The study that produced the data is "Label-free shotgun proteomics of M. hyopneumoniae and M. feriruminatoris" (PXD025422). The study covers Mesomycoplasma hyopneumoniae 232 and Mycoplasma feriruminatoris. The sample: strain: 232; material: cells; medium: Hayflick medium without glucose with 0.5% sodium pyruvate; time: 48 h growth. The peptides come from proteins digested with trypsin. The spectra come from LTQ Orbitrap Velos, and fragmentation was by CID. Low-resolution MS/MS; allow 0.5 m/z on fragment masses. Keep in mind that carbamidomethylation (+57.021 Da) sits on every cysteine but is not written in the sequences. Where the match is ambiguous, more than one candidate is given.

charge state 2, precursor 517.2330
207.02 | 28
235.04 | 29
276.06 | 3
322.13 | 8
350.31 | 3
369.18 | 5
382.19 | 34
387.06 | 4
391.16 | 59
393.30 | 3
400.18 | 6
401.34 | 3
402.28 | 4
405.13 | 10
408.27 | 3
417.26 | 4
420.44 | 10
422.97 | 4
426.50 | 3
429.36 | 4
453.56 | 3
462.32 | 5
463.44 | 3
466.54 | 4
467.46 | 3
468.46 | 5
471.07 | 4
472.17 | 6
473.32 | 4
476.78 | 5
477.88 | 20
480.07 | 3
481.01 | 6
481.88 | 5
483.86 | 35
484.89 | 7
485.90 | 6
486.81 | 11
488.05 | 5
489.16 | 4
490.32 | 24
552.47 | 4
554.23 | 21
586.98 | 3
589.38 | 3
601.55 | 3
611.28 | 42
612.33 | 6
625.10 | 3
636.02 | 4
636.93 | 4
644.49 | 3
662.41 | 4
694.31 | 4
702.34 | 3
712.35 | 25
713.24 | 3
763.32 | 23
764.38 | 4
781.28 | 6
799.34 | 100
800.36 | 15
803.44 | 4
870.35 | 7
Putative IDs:
#1 YASTGYSER (99%)
Elemental formula: C44H64N12O17; Calculated mass: 1032.4512 Da; Bond coverage: 6 of 8; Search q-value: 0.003; Precursor neutral mass: 1032.451 Da; Residues the ladder does not order: S7-R9
Assignments: y3+ = 391.16; y4+ = 554.23; y5+ = 611.28; y6+ = 712.35; y7+ = 799.34; y8+ = 870.35; b2+ = 235.04; b3+ = 322.13; y6-H2O+ = 694.31; y7-H2O+ = 781.28; b4-H2O+ = 405.13; a2+ = 207.02; a7+ = 702.34; y5+ isotope = 612.33; y6+ isotope = 713.24; y7+ isotope = 800.36